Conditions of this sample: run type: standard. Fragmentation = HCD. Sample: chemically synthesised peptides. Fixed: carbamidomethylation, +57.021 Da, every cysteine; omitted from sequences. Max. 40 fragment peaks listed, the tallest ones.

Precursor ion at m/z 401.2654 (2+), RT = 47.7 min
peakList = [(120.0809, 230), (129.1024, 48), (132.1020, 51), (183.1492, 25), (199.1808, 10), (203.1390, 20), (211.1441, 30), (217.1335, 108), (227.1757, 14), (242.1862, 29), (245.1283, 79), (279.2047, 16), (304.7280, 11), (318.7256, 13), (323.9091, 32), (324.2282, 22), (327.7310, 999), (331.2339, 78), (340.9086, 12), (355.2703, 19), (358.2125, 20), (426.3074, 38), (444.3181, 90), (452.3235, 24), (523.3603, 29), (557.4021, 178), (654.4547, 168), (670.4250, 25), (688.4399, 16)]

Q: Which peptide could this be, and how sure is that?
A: FPLIKAL 99%

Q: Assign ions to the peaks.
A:
120.0809: imm(F)
132.1020: y1
183.1492: internal-PL-28
199.1808: internal-LI-28
203.1390: y2
211.1441: internal-PL
217.1335: a2
227.1757: internal-LI
242.1862: internal-IK
245.1283: b2
279.2047: y5^2+
324.2282: internal-PLI
327.7310: y6^2+
331.2339: y3
355.2703: internal-LIK
358.2125: b3
426.3074: y4-18
444.3181: y4
452.3235: internal-PLIK
523.3603: internal-PLIKA
557.4021: y5
654.4547: y6
670.4250: b6

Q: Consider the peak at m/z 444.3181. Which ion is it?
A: Identity of m/z 444.3181: y4 - the last 4 residues (IKAL), charge 1+.

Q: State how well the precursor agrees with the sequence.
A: Expected m/z 401.2653; deviation +0.3 ppm.